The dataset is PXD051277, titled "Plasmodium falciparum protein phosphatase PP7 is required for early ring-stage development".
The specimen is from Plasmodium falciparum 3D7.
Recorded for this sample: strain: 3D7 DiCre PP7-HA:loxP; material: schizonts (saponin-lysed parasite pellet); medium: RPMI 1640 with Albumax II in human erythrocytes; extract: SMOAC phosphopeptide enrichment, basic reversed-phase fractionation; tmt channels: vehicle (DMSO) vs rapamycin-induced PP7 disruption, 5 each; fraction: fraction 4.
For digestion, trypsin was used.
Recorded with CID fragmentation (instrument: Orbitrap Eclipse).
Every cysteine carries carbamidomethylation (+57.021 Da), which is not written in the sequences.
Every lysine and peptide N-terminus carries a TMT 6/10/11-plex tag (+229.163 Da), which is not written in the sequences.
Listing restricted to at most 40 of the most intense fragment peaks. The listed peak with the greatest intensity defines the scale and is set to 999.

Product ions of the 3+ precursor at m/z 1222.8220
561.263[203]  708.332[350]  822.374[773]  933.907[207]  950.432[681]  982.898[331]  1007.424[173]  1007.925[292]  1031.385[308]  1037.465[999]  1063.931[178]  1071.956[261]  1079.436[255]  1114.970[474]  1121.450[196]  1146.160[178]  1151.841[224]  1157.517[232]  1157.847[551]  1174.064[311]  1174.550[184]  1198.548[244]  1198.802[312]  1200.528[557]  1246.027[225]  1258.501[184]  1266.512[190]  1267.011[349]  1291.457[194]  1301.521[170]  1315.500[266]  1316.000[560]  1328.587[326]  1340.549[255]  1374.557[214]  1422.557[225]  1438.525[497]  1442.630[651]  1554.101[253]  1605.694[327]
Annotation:
y4	561.263
y5	708.332
y6	822.374
y15^2+	933.907
y8	950.432
y16^2+	1007.424
y16^2+ 13C	1007.925
y9	1037.465
b8-H3PO4	1079.436
y18^2+	1114.970
y10	1200.528
b9	1291.457
y21-NH3^2+	1301.521
y11	1328.587
b10-H3PO4	1340.549
b10	1438.525
y12	1442.630
y13	1605.694
Matches: {"S(ph)QNNAS(ph)GENFSQM(ox)NFYNQYSGANFEQER": "very strong"}
Mods: phosphorylation on S1, phosphorylation on S6 and oxidation on M13
Formula: C145[13C]4H215N42[15N]O60P2S
Share of listed intensity explained: 55%
Bond coverage: 13 of 27
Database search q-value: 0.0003
Protein: Inner membrane complex protein 1c, putative (PF3D7_1003600, Q8IK01)
Location: 220-247
Taxon: Plasmodium falciparum
Measured neutral mass: 3665.444 Da
Order not fixed by the main ion series: S1-N9, S11-Q12, N14-F15, G21-A22, E25-R28